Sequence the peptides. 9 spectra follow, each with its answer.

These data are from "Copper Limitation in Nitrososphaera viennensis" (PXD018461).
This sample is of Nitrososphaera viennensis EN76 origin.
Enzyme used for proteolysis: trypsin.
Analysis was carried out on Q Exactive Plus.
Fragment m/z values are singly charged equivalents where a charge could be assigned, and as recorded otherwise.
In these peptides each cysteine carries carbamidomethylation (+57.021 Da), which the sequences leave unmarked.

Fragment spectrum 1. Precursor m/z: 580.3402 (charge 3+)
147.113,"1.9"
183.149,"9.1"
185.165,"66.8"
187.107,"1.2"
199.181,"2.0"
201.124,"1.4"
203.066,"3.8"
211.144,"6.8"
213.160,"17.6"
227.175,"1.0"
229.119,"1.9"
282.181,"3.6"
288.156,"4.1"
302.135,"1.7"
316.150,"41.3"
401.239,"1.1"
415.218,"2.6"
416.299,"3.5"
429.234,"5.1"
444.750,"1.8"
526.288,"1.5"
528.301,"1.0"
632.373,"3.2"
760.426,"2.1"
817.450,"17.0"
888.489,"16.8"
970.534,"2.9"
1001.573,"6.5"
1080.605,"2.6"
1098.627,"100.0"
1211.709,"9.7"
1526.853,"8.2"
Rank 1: LVSDILPLAGQTDRLK
ID confidence: 99%
Mods: none; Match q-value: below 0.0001; Source protein: Methyltransferase type 11 (NVIE_003180, A0A060HFZ6); Measured neutral mass: 1737.999 Da
Fragment ions:
147.113,"1.9" "y1"
183.149,"9.1" "int(LP-CO)"
185.165,"66.8" "a2"
187.107,"1.2" "int(VS)"
199.181,"2.0" "int(IL-CO)"
201.124,"1.4" "int(DI-CO)"
203.066,"3.8" "int(SD)"
211.144,"6.8" "int(LP)"
213.160,"17.6" "b2"
227.175,"1.0" "int(IL)"
229.119,"1.9" "int(DI)"
282.181,"3.6" "b3-H2O"
288.156,"4.1" "unknown"
302.135,"1.7" "int(VSD)"
316.150,"41.3" "int(SDI)"
401.239,"1.1" "unknown"
415.218,"2.6" "b4"
416.299,"3.5" "y3"
429.234,"5.1" "int(SDIL)"
444.750,"1.8" "y8(2+)"
526.288,"1.5" "unknown"
528.301,"1.0" "b5"
632.373,"3.2" "y5"
760.426,"2.1" "y6"
817.450,"17.0" "y7"
888.489,"16.8" "y8"
970.534,"2.9" "unknown"
1001.573,"6.5" "y9"
1080.605,"2.6" "unknown"
1098.627,"100.0" "y10"
1211.709,"9.7" "y11"
1526.853,"8.2" "y14"

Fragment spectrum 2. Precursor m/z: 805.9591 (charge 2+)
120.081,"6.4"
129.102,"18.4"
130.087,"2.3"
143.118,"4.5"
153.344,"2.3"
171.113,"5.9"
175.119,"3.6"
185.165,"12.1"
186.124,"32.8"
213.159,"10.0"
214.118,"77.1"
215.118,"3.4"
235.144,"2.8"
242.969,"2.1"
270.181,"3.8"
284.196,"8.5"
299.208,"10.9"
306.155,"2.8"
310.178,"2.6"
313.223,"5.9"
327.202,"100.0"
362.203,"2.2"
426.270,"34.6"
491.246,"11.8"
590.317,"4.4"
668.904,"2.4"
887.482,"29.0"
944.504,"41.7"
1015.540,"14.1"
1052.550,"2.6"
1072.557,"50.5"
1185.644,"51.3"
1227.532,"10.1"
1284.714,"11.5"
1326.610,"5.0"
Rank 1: NVLVLGAGPSLVENTK
ID confidence: 99%
Mods: none; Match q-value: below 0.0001; Source protein: 6-hydroxymethyl-7,8-dihydropterin pyrophosphokinase (mptE, A0A060HSY3); Measured neutral mass: 1609.904 Da
Fragment ions:
120.081,"6.4" "unknown"
129.102,"18.4" "y1-H2O"
130.087,"2.3" "y1-NH3"
143.118,"4.5" "int(LG-CO)"
153.344,"2.3" "unknown"
171.113,"5.9" "int(LG)"
175.119,"3.6" "unknown"
185.165,"12.1" "int(VL-CO)"
186.124,"32.8" "a2"
213.159,"10.0" "int(VL)"
214.118,"77.1" "b2"
215.118,"3.4" "unknown"
235.144,"2.8" "unknown"
242.969,"2.1" "unknown"
270.181,"3.8" "int(VLG)"
284.196,"8.5" "unknown"
299.208,"10.9" "a3"
306.155,"2.8" "unknown"
310.178,"2.6" "b3-NH3"
313.223,"5.9" "unknown"
327.202,"100.0" "b3"
362.203,"2.2" "y3"
426.270,"34.6" "b4"
491.246,"11.8" "y4"
590.317,"4.4" "y5"
668.904,"2.4" "unknown"
887.482,"29.0" "y8"
944.504,"41.7" "y9"
1015.540,"14.1" "y10"
1052.550,"2.6" "unknown"
1072.557,"50.5" "y11"
1185.644,"51.3" "y12"
1227.532,"10.1" "unknown"
1284.714,"11.5" "y13"
1326.610,"5.0" "unknown"

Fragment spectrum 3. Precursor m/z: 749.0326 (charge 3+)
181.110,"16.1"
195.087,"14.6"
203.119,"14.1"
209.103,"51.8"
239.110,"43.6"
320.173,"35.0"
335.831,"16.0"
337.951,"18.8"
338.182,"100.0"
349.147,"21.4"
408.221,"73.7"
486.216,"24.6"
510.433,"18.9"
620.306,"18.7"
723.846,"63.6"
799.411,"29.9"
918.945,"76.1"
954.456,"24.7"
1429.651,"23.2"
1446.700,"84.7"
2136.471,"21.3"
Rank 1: VTHAYNIPGGVRNDMPDNFK
ID confidence: 90%
Mods: none; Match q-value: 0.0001; Source protein: NADH-quinone oxidoreductase subunit D (nuoD, A0A060HPD0); Measured neutral mass: 2244.076 Da
Fragment ions:
181.110,"16.1" "int(HA-CO)"
195.087,"14.6" "unknown"
203.119,"14.1" "unknown"
209.103,"51.8" "int(HA)"
239.110,"43.6" "unknown"
320.173,"35.0" "b3-H2O"
335.831,"16.0" "unknown"
337.951,"18.8" "unknown"
338.182,"100.0" "b3"
349.147,"21.4" "unknown"
408.221,"73.7" "y3"
486.216,"24.6" "unknown"
510.433,"18.9" "unknown"
620.306,"18.7" "y5"
723.846,"63.6" "y13(2+)"
799.411,"29.9" "b7"
918.945,"76.1" "y16(2+)"
954.456,"24.7" "y17(2+)"
1429.651,"23.2" "y13-NH3"
1446.700,"84.7" "y13"
2136.471,"21.3" "unknown"

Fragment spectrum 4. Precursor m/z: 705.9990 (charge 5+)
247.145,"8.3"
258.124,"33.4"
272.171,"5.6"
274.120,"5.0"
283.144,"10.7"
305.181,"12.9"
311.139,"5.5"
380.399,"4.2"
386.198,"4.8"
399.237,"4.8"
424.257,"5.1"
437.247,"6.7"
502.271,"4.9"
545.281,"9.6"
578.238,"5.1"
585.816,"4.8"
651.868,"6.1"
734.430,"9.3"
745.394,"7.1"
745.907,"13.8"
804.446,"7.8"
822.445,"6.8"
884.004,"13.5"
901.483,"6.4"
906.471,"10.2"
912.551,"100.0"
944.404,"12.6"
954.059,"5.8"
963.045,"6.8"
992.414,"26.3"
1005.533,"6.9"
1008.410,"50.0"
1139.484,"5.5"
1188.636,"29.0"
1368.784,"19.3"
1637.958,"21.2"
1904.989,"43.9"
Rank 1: KNRYEPITSVISTLGTGAGLVDNVKPGGLVAIGTK
ID confidence: 90%
Mods: none; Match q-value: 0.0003; Source protein: protein-synthesizing GTPase (eif2g, A0A060HNT1); Measured neutral mass: 3524.959 Da
Fragment ions:
247.145,"8.3" "unknown"
258.124,"33.4" "unknown"
272.171,"5.6" "unknown"
274.120,"5.0" "unknown"
283.144,"10.7" "unknown"
305.181,"12.9" "y3"
311.139,"5.5" "unknown"
380.399,"4.2" "unknown"
386.198,"4.8" "unknown"
399.237,"4.8" "unknown"
424.257,"5.1" "int(PGGLV)"
437.247,"6.7" "unknown"
502.271,"4.9" "unknown"
545.281,"9.6" "unknown"
578.238,"5.1" "unknown"
585.816,"4.8" "b10-H2O(2+)"
651.868,"6.1" "unknown"
734.430,"9.3" "y15(2+)"
745.394,"7.1" "unknown"
745.907,"13.8" "unknown"
804.446,"7.8" "unknown"
822.445,"6.8" "unknown"
884.004,"13.5" "unknown"
901.483,"6.4" "b7"
906.471,"10.2" "unknown"
912.551,"100.0" "y10"
944.404,"12.6" "unknown"
954.059,"5.8" "unknown"
963.045,"6.8" "unknown"
992.414,"26.3" "unknown"
1005.533,"6.9" "unknown"
1008.410,"50.0" "unknown"
1139.484,"5.5" "unknown"
1188.636,"29.0" "b10"
1368.784,"19.3" "y14"
1637.958,"21.2" "y17"
1904.989,"43.9" "unknown"

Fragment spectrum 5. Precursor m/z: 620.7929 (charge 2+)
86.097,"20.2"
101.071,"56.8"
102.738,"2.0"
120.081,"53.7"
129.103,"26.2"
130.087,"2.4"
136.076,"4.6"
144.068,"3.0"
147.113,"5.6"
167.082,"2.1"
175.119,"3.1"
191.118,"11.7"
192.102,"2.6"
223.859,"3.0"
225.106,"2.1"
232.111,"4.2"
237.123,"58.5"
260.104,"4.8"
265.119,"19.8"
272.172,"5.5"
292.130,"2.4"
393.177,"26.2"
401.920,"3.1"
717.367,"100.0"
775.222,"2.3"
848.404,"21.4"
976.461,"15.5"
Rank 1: TYQMPFSNPR
ID confidence: 99%
Mods: none; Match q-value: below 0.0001; Source protein: Delta-aminolevulinic acid dehydratase (hemB21, A0A060HM47); Measured neutral mass: 1239.571 Da
Fragment ions:
86.097,"20.2" "unknown"
101.071,"56.8" "imm. Q"
102.738,"2.0" "unknown"
120.081,"53.7" "imm. F"
129.103,"26.2" "unknown"
130.087,"2.4" "unknown"
136.076,"4.6" "imm. Y"
144.068,"3.0" "unknown"
147.113,"5.6" "unknown"
167.082,"2.1" "unknown"
175.119,"3.1" "y1"
191.118,"11.7" "unknown"
192.102,"2.6" "unknown"
223.859,"3.0" "unknown"
225.106,"2.1" "unknown"
232.111,"4.2" "int(QM-CO)"
237.123,"58.5" "a2"
260.104,"4.8" "int(QM)"
265.119,"19.8" "b2"
272.172,"5.5" "y2"
292.130,"2.4" "int(YQ)"
393.177,"26.2" "b3"
401.920,"3.1" "unknown"
717.367,"100.0" "y6"
775.222,"2.3" "unknown"
848.404,"21.4" "y7"
976.461,"15.5" "y8"

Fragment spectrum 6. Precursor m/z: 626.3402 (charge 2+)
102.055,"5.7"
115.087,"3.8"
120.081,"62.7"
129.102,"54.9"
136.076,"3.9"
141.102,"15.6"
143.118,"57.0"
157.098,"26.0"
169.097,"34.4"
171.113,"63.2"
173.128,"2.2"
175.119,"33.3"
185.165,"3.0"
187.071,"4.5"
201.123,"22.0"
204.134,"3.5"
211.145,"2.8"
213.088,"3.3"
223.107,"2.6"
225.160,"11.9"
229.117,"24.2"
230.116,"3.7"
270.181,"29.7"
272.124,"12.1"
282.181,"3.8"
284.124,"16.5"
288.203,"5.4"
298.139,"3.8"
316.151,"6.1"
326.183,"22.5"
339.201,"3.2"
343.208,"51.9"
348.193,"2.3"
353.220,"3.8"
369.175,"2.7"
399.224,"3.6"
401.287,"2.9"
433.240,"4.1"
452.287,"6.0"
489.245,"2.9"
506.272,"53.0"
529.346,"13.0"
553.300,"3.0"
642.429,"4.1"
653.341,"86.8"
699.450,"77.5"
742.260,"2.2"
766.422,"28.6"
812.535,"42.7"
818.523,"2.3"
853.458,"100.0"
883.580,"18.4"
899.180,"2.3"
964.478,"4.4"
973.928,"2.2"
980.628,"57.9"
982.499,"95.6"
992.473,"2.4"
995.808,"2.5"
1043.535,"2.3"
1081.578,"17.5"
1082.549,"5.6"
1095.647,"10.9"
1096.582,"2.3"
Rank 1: GLVESLFYPAR
ID confidence: 99%
Mods: none; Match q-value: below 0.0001; Source protein: Putative transcription elongation factor NusA (NVIE_003460, A0A060HMV9); Measured neutral mass: 1250.666 Da
Fragment ions:
102.055,"5.7" "imm. E"
115.087,"3.8" "unknown"
120.081,"62.7" "imm. F"
129.102,"54.9" "unknown"
136.076,"3.9" "imm. Y"
141.102,"15.6" "int(PA-CO)"
143.118,"57.0" "a2"
157.098,"26.0" "unknown"
169.097,"34.4" "int(PA)"
171.113,"63.2" "b2"
173.128,"2.2" "int(SL-CO)"
175.119,"33.3" "y1"
185.165,"3.0" "unknown"
187.071,"4.5" "unknown"
201.123,"22.0" "int(SL)"
204.134,"3.5" "unknown"
211.145,"2.8" "unknown"
213.088,"3.3" "unknown"
223.107,"2.6" "unknown"
225.160,"11.9" "unknown"
229.117,"24.2" "int(VE)"
230.116,"3.7" "unknown"
270.181,"29.7" "b3"
272.124,"12.1" "unknown"
282.181,"3.8" "unknown"
284.124,"16.5" "unknown"
288.203,"5.4" "unknown"
298.139,"3.8" "int(VES-H2O)"
316.151,"6.1" "int(VES)"
326.183,"22.5" "y3-NH3"
339.201,"3.2" "unknown"
343.208,"51.9" "y3"
348.193,"2.3" "int(SLF)"
353.220,"3.8" "unknown"
369.175,"2.7" "unknown"
399.224,"3.6" "b4"
401.287,"2.9" "unknown"
433.240,"4.1" "unknown"
452.287,"6.0" "unknown"
489.245,"2.9" "y4-NH3"
506.272,"53.0" "y4"
529.346,"13.0" "unknown"
553.300,"3.0" "unknown"
642.429,"4.1" "unknown"
653.341,"86.8" "y5"
699.450,"77.5" "unknown"
742.260,"2.2" "unknown"
766.422,"28.6" "y6"
812.535,"42.7" "unknown"
818.523,"2.3" "unknown"
853.458,"100.0" "y7"
883.580,"18.4" "unknown"
899.180,"2.3" "unknown"
964.478,"4.4" "unknown"
973.928,"2.2" "unknown"
980.628,"57.9" "unknown"
982.499,"95.6" "y8"
992.473,"2.4" "unknown"
995.808,"2.5" "unknown"
1043.535,"2.3" "unknown"
1081.578,"17.5" "y9"
1082.549,"5.6" "unknown"
1095.647,"10.9" "unknown"
1096.582,"2.3" "unknown"

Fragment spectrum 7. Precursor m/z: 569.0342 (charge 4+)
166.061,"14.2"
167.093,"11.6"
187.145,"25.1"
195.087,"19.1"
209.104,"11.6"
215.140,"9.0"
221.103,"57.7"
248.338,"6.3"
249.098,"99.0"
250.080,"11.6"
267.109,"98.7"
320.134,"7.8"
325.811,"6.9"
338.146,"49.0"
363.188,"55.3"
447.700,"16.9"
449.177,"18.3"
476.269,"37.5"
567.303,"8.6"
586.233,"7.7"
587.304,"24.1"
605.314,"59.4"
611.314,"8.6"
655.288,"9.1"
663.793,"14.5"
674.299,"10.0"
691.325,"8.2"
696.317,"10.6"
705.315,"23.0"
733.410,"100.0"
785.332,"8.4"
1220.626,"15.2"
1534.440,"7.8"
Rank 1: EHAEHAAGHLSADTIKEISEK
ID confidence: 90%
Mods: none; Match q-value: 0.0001; Source protein: Uncharacterized protein (NVIE_014250, A0A060HK41); Measured neutral mass: 2272.108 Da
Fragment ions:
166.061,"14.2" "unknown"
167.093,"11.6" "int(GH-CO)"
187.145,"25.1" "int(TI-CO)"
195.087,"19.1" "int(GH)"
209.104,"11.6" "int(HA)"
215.140,"9.0" "int(TI)"
221.103,"57.7" "unknown"
248.338,"6.3" "unknown"
249.098,"99.0" "b2-H2O"
250.080,"11.6" "unknown"
267.109,"98.7" "b2"
320.134,"7.8" "b3-H2O"
325.811,"6.9" "unknown"
338.146,"49.0" "b3"
363.188,"55.3" "y3"
447.700,"16.9" "unknown"
449.177,"18.3" "b4-H2O"
476.269,"37.5" "y4"
567.303,"8.6" "y10(2+)"
586.233,"7.7" "b5-H2O"
587.304,"24.1" "y5-H2O"
605.314,"59.4" "y5"
611.314,"8.6" "unknown"
655.288,"9.1" "unknown"
663.793,"14.5" "b13(2+)"
674.299,"10.0" "unknown"
691.325,"8.2" "unknown"
696.317,"10.6" "unknown"
705.315,"23.0" "b14-H2O(2+)"
733.410,"100.0" "y6"
785.332,"8.4" "b8-H2O"
1220.626,"15.2" "y11"
1534.440,"7.8" "unknown"

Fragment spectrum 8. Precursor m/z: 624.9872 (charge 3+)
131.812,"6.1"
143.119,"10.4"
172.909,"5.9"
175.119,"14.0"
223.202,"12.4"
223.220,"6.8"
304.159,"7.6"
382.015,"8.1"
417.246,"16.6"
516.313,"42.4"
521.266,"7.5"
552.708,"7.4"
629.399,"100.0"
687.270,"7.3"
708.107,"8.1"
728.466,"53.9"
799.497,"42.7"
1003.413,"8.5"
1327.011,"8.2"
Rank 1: ASINDGAMENAAVLVLER
ID confidence: 90%
Mods: none; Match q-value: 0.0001; Source protein: Riboflavin kinase (ribK, A0A060HLP7); Measured neutral mass: 1871.940 Da
Fragment ions:
131.812,"6.1" "unknown"
143.119,"10.4" "unknown"
172.909,"5.9" "unknown"
175.119,"14.0" "y1"
223.202,"12.4" "unknown"
223.220,"6.8" "unknown"
304.159,"7.6" "y2"
382.015,"8.1" "unknown"
417.246,"16.6" "y3"
516.313,"42.4" "y4"
521.266,"7.5" "unknown"
552.708,"7.4" "unknown"
629.399,"100.0" "y5"
687.270,"7.3" "unknown"
708.107,"8.1" "unknown"
728.466,"53.9" "y6"
799.497,"42.7" "y7"
1003.413,"8.5" "b10"
1327.011,"8.2" "unknown"

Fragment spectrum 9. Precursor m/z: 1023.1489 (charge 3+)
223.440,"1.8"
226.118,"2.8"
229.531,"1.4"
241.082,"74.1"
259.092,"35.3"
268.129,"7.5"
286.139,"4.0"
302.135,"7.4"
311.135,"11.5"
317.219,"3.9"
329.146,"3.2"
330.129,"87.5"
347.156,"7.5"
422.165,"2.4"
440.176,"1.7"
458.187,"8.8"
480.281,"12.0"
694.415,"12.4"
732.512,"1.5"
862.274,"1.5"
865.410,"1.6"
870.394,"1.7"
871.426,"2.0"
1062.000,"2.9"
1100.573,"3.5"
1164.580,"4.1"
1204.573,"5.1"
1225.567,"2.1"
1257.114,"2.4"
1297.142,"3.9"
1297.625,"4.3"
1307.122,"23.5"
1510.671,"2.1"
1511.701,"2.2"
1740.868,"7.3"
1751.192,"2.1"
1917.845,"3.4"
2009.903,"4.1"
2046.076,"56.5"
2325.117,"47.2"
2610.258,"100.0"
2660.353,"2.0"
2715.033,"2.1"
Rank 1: [Acetyl]-SEAQPSTPQNSSAPQGSRDGPHDTIYIGK
ID confidence: 90%
Mods: acetylation on the N-terminus; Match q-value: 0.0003; Source protein: DNA/RNA-binding protein Alba (albA2, A0A060HN46); Measured neutral mass: 3066.425 Da
Fragment ions:
223.440,"1.8" "unknown"
226.118,"2.8" "int(QP)"
229.531,"1.4" "unknown"
241.082,"74.1" "b2-H2O"
259.092,"35.3" "b2"
268.129,"7.5" "int(PST-H2O)"
286.139,"4.0" "int(PST)"
302.135,"7.4" "a3"
311.135,"11.5" "int(EAQ-H2O)"
317.219,"3.9" "y3"
329.146,"3.2" "int(EAQ)"
330.129,"87.5" "b3"
347.156,"7.5" "unknown"
422.165,"2.4" "unknown"
440.176,"1.7" "b4-H2O"
458.187,"8.8" "b4"
480.281,"12.0" "y4"
694.415,"12.4" "y6"
732.512,"1.5" "unknown"
862.274,"1.5" "unknown"
865.410,"1.6" "unknown"
870.394,"1.7" "unknown"
871.426,"2.0" "unknown"
1062.000,"2.9" "unknown"
1100.573,"3.5" "y10"
1164.580,"4.1" "unknown"
1204.573,"5.1" "y23-H2O(2+)"
1225.567,"2.1" "unknown"
1257.114,"2.4" "y24(2+)"
1297.142,"3.9" "unknown"
1297.625,"4.3" "unknown"
1307.122,"23.5" "unknown"
1510.671,"2.1" "unknown"
1511.701,"2.2" "unknown"
1740.868,"7.3" "y16"
1751.192,"2.1" "unknown"
1917.845,"3.4" "unknown"
2009.903,"4.1" "unknown"
2046.076,"56.5" "unknown"
2325.117,"47.2" "y22"
2610.258,"100.0" "y25"
2660.353,"2.0" "unknown"
2715.033,"2.1" "unknown"